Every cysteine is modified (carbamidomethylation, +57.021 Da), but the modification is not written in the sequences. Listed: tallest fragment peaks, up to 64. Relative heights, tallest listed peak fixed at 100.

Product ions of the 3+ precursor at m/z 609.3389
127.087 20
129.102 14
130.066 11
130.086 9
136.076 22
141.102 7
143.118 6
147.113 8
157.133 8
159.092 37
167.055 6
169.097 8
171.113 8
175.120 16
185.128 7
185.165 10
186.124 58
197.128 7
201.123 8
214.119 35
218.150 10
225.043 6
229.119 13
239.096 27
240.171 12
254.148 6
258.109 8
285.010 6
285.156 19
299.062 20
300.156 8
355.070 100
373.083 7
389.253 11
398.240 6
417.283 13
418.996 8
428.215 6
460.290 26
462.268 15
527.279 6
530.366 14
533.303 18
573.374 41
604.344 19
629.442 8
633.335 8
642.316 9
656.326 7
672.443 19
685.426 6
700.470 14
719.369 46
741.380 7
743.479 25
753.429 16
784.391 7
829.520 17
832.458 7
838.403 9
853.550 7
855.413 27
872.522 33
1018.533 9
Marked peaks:
y(1)	147.113
y(2)	218.150
y(3)	389.253
y(4)	460.290
y(5)	573.374
y(6)	672.443
y(7)	743.479
y(8)	872.522
b(2)	214.119
b(3)	285.156
b(4)	398.240
b(5)	527.279
b(6)	656.326
b(7)	784.391
b(8)	855.413
y(1)-H2O	129.102
y(1)-NH3	130.086
y(2)-NH3	201.123
b(8)-NH3	838.403
a(2)	186.124
internal-AVE	300.156
internal-EQAV	428.215
Rank 1: NVALEEQAVEAVLAK[Carbamyl]AK - 0.90
PTMs: carbamylation on K15
Calculated monoisotopic mass: 1824.9945 Da
Mass error: +0.2 ppm
Order not fixed by the main ion series: N1-V2

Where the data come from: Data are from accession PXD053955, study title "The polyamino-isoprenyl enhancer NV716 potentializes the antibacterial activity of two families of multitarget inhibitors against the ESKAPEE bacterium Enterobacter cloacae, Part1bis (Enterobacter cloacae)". Species sampled: Enterobacter cloacae. The sample: strain: ATCC 23355; material: cell lysate; extract: streptavidin enrichment of click-labelled proteins. Digestion was done with trypsin. These spectra were measured on Q Exactive Plus. The software merged each recognised isotope cluster into one peak at charge 1.